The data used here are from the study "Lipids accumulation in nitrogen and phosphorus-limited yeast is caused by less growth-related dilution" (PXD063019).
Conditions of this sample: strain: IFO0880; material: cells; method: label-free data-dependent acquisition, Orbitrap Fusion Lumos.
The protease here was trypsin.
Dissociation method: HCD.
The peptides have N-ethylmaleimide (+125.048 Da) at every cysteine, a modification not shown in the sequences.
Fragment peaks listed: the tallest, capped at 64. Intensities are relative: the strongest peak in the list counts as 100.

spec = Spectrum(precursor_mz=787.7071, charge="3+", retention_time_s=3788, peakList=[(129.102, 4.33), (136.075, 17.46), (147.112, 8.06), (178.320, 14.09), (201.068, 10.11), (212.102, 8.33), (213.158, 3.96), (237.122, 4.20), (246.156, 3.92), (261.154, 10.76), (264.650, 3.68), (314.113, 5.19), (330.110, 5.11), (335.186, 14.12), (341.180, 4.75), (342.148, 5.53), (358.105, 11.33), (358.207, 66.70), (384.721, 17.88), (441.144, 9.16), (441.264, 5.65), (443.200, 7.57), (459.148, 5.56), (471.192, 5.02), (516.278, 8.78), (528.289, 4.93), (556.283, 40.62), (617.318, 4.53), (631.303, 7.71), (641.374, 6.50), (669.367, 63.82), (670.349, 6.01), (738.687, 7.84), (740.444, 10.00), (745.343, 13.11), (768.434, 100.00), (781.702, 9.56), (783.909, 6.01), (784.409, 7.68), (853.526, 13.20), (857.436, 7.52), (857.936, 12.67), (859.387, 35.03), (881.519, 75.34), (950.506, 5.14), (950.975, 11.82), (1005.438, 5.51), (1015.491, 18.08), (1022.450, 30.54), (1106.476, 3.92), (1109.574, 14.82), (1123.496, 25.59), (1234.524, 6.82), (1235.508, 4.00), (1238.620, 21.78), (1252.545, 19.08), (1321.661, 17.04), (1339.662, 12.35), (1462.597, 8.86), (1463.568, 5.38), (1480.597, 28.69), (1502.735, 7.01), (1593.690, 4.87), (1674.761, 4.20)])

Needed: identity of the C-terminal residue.
Lysine (K)

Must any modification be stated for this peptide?
No reportable modification.

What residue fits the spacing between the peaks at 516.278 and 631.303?
The difference is 115.025, which corresponds to aspartate (D), residue mass 115.027.

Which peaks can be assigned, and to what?
mz,ion
129.102,y1-18
136.075,imm(Y)
147.112,y1
212.102,PN internal
213.158,IV internal
261.154,y2
330.110,CE-28 internal
335.186,b6^2
341.180,y3-17
342.148,IC internal
358.105,CE internal
358.207,y3
384.721,b7^2
441.264,b8^2
443.200,b4
471.192,ICE internal
516.278,y5
528.289,a5
556.283,b5
631.303,y6
641.374,a6
669.367,b6
740.444,a7
745.343,y7
768.434,b7
781.702,parent-18^3
853.526,a8
859.387,y8
881.519,b8
1005.438,y9-17
1022.450,y9
1106.476,y10-17
1109.574,b9
1123.496,y10
1234.524,y11-18
1235.508,y11-17
1238.620,b10
1252.545,y11
1321.661,b11-18
1339.662,b11
1462.597,y12-18
1463.568,y12-17
1480.597,y12
1502.735,b12
1593.690,y13
1674.761,y14-18

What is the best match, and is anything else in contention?
RGDNIIVICETYNNDGTPNK [high]

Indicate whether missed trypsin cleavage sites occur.
1, namely after R1.

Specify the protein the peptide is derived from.
Glutamine synthetase (Rt10032_c03g1273, A0A511KBE8, Rhodotorula toruloides), residues 683 to 702 (not unique: other genes encoding it, 2).

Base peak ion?
m/z 768.434 is b7: the first 7 residues (RGDNIIV), charge 1+.